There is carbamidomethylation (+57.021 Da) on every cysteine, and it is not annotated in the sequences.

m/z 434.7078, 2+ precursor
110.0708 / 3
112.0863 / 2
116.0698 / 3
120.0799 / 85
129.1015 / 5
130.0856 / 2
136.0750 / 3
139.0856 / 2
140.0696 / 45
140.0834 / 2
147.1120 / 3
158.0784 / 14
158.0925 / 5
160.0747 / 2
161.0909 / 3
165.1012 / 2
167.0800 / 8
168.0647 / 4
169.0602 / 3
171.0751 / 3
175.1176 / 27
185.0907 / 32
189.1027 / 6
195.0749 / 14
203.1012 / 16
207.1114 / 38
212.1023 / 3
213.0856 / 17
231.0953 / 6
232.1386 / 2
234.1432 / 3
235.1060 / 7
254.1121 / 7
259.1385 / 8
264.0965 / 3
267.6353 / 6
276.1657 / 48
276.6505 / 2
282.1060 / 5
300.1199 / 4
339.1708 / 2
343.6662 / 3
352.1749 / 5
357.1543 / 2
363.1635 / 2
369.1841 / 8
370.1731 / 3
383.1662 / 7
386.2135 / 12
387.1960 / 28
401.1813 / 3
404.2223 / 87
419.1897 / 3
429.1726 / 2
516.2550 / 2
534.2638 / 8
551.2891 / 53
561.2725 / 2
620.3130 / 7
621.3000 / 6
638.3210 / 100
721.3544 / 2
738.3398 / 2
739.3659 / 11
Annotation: Imm-R-NH3 (112.0863), Imm-F (120.0799), y1-NH3 (158.0925), y1 (175.1176), a2 (203.1012), int(SF-CO) (207.1114), b2-H2O (213.0856), b2 (231.0953), int(SF) (235.1060), y2-NH3 (259.1385), y4-NH3 2+ (267.6353), y2 (276.1657), b3-H2O (300.1199), int(SFQ) (363.1635), y3-H2O (386.2135), y3-NH3 (387.1960), y3 (404.2223), y4-NH3 (534.2638), y4 (551.2891), y5-H2O (620.3130), y5-NH3 (621.3000), y5 (638.3210), y6-H2O (721.3544), y6 (739.3659)
Assignment: ETSFQTR (99%)
Modified residues: none | Monoisotopic mass: 867.4086 Da | Mass error: -8.7 ppm | Matched intensity: 72% | Backbone bonds with an ion: 6 of 6 | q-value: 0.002 | Precursor neutral mass: 867.401 Da | Stretches of unproven order: none

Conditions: Proteins were proteolysed with trypsin. MS/MS on Orbitrap Exploris 480, fragmentation by HCD.